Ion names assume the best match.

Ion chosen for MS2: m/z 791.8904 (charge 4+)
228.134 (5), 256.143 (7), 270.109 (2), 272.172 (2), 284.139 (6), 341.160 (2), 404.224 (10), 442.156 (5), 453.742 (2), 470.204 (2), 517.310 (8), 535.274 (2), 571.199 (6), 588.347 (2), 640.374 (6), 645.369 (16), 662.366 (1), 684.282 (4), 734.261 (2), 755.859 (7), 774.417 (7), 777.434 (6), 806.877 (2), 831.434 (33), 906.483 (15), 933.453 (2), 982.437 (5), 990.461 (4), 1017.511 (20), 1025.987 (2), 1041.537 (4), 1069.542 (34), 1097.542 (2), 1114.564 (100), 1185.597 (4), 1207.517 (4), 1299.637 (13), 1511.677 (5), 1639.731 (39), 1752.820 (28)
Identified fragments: 404.22 = y4 | 517.31 = y5 | 588.35 = y6 | 645.37 = y7 | 774.42 = y8 | 831.43 = y9 | 1017.51 = y10 | 1114.56 = y11 | 1185.60 = y12 | 1299.64 = y13 | 640.37 = b5 | 777.43 = b6 | 906.48 = b7 | 453.74 = b7^2 | 1069.54 = b8 | 535.27 = b8^2 | 755.86 = b13^2 | 1639.73 = b14 | 1752.82 = b15 | 933.45 = b16^2 | 990.46 = b17^2 | 1025.99 = b18^2 | 1097.54 = y11-17 | 228.13 = int. IN | 256.14 = int. PW-28 | 270.11 = int. PGD | 284.14 = int. PW | 341.16 = int. PWG | 442.16 = int. PGDGD | 470.20 = int. PWGE | 571.20 = int. PGDGDE
Best hit: RIEQIHEYPGDGDELINAPWGEGAIGTAR, probability 99%
Modifications: none | Theoretical neutral mass: 3163.5323 Da | Mass error: +0.1 ppm | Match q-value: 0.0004 | Neutral mass: 3163.532 Da | Order not fixed by the main ion series: R1-I5, P9-D13, G26-R29

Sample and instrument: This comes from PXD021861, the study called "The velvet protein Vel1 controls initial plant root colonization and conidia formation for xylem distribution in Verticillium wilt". The biological material was derived from Verticillium dahliae JR2. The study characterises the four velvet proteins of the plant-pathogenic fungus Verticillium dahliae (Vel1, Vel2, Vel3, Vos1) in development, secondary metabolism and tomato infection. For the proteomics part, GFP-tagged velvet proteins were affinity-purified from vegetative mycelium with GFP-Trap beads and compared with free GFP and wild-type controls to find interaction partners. Sample conditions: strain: JR2; material: mycelium; medium: potato dextrose medium; time: 72 h growth; extract: GFP-Trap affinity pull-down. Protease used: trypsin. The mass spectrometer used for acquisition was Q Exactive HF. The software merged each recognised isotope cluster into one peak at charge 1.